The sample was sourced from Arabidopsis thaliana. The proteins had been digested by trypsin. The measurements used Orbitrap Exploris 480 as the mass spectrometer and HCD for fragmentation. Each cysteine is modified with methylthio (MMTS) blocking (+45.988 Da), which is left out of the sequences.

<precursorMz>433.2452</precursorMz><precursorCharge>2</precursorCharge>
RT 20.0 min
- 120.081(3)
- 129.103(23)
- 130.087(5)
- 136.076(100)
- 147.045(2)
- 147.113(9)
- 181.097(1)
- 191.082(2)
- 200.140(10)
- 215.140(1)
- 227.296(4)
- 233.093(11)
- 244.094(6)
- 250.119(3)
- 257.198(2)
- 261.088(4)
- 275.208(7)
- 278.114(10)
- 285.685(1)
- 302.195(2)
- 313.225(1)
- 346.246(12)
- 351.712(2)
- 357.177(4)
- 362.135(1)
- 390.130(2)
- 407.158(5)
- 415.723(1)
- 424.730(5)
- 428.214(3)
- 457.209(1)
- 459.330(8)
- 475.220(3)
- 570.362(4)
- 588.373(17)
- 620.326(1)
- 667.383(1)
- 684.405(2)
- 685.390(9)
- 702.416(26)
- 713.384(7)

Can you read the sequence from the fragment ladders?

The precursor sits at m/z 433.2452 with charge 2+, so the neutral mass is 864.476 Da.

y-ion series, C-terminus onward, starting at 19.018 (water plus a proton):
y1 147.113: +128.095 = K
y2 275.208: +128.095 = K
y3 346.246: +71.038 = A
y4 459.330: +113.084 = L/I
y5 588.373: +129.043 = E
y6 702.416: +114.043 = N
End of the y ladder to MH+: 163.07 = Y

For the b series, read from the N-terminus and start from a proton (1.007):
b2 278.114: +277.107 = a gap consistent with C(+45.99) + K, or N + Y
b3 407.158: +129.044 = E

The peptide assignment is YNEIAKK, for which the calculated mass is 864.471 Da. Caveat: nothing in these steps tells L from I.

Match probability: 0.90
Matched peaks:
y1-H2O+ 129.103
y1-NH3+ 130.087
Imm-Y 136.076
y1+ 147.113
AK internal 200.140
NE internal 244.094
a2+ 250.119
y2-H2O+ 257.198
b2-NH3+ 261.088
y2+ 275.208
b2+ 278.114
y5-H2O++ 285.685
IAK internal 313.225
y3+ 346.246
y6++ 351.712
NEI internal 357.177
b3-NH3+ 390.130
b3+ 407.158
precursor-NH3++ 424.730
NEIA internal 428.214
y4+ 459.330
y5-H2O+ 570.362
y5+ 588.373
y6-H2O+ 684.405
y6-NH3+ 685.390
y6+ 702.416